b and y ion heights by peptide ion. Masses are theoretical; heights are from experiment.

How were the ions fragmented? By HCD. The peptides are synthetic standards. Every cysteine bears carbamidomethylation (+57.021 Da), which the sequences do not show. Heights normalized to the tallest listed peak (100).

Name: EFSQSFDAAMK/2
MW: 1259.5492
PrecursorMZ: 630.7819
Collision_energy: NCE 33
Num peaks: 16
147.113 26 y1
277.118 16 b2
278.153 32 y2
341.665 2 y6++
349.190 26 y3
364.150 2 b3
420.228 39 y4
449.210 1 y8++
492.209 14 b4
535.254 33 y5
579.241 1 b5
682.323 39 y6
769.355 100 y7
897.413 15 y8
984.445 64 y9
1131.514 2 y10

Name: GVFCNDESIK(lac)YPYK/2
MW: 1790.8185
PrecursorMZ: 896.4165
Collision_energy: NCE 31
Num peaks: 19
147.113 73 y1
157.097 20 b2
304.166 15 b3
310.176 23 y2
407.229 100 y3
464.196 1 b4
570.292 63 y4
578.239 2 b5
693.306 3 b11++
770.408 23 y5
867.906 2 y13++
883.492 8 y6
970.524 16 y7
1022.425 1 b9
1099.567 11 y8
1214.594 13 y9
1222.541 4 b10
1328.637 11 y10
1488.667 1 y11

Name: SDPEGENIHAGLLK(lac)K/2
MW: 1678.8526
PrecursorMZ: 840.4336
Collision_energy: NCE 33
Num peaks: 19
147.113 22 y1
347.229 43 y2
460.313 13 y3
626.356 21 y11++
630.419 21 y5
690.878 6 y12++
701.456 19 y6
729.269 9 b7
739.404 100 y13++
838.515 48 y7
842.353 5 b8
951.599 9 y8
1065.641 17 y9
1194.684 7 y10
1220.554 9 b12
1251.706 30 y11
1333.638 12 b13
1380.748 8 y12
1477.801 7 y13